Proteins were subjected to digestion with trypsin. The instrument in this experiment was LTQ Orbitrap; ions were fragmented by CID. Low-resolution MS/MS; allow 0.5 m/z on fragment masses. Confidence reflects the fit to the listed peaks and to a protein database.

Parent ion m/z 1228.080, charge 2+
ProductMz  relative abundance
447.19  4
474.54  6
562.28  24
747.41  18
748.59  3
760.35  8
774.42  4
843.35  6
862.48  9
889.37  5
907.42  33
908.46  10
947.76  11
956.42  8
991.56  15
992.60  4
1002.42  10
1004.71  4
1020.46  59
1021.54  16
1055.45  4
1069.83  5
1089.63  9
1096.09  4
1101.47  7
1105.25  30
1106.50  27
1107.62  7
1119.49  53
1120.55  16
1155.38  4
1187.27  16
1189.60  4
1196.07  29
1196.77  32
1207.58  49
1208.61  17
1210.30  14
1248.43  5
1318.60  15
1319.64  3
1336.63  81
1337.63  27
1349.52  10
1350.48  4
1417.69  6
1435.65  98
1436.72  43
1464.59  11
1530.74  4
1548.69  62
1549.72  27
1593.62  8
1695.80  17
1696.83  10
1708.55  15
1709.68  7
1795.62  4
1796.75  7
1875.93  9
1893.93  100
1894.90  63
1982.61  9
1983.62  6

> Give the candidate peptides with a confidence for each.
  M[Oxidation]VAEDPTFIVETDEDSGETILK (prob. 99%)

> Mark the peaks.
m/z 747.41: y7
m/z 862.48: y8
m/z 991.56: y9
m/z 1106.50: y10
m/z 1207.58: y11
m/z 1336.63: y12
m/z 1435.65: y13
m/z 1548.69: y14
m/z 1695.80: y15
m/z 1796.75: y16
m/z 1893.93: y17
m/z 947.76: y17 2+
m/z 1105.25: y20 2+
m/z 447.19: b4
m/z 562.28: b5
m/z 760.35: b7
m/z 907.42: b8
m/z 1020.46: b9
m/z 1119.49: b10
m/z 1248.43: b11
m/z 1349.52: b12
m/z 1464.59: b13
m/z 1593.62: b14
m/z 1795.62: b16
m/z 1189.60: y11-H2O
m/z 1318.60: y12-H2O
m/z 1417.69: y13-H2O
m/z 1530.74: y14-H2O
m/z 1875.93: y17-H2O
m/z 1096.09: y20-H2O 2+
m/z 889.37: b8-H2O
m/z 1002.42: b9-H2O
m/z 1101.47: b10-H2O
m/z 748.59: y7 isotope
m/z 908.46: b8 isotope
m/z 1021.54: b9 isotope
m/z 1107.62: y10 isotope
m/z 1120.55: b10 isotope
m/z 1208.61: y11 isotope
m/z 1337.63: y12 isotope
m/z 1350.48: b12 isotope
m/z 1436.72: y13 isotope
m/z 1549.72: y14 isotope
m/z 1696.83: y15 isotope
m/z 1894.90: y17 isotope